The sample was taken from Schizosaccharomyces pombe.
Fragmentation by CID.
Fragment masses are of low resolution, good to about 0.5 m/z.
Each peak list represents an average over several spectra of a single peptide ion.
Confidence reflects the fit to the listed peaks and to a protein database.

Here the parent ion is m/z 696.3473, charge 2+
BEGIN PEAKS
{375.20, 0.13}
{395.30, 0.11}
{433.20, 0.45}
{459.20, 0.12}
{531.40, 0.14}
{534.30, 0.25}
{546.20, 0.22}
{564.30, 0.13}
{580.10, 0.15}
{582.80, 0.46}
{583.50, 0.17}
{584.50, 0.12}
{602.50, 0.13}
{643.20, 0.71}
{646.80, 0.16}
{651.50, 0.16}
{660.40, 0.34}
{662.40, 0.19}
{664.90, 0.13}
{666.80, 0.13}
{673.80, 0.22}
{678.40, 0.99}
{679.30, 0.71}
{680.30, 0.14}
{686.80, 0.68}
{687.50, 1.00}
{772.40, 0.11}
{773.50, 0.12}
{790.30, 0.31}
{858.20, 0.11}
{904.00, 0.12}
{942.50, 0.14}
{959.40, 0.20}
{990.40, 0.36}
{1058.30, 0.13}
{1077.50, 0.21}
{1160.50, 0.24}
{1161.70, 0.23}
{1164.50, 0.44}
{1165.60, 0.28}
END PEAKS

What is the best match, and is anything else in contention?
NLSSSLQQTGGSGR (99%)

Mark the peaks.
y5	433.20
y6	534.30
y12++	582.80
y7	662.40
p-H2O++	687.50
y8	790.30
b9-NH3	942.50
b9	959.40
y10	990.40
y11	1077.50
b12	1160.50
y12	1164.50
y12 M+1	1165.60

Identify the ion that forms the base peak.
The m/z 687.50 peak is p-H2O++, meaning the whole peptide after loss of water.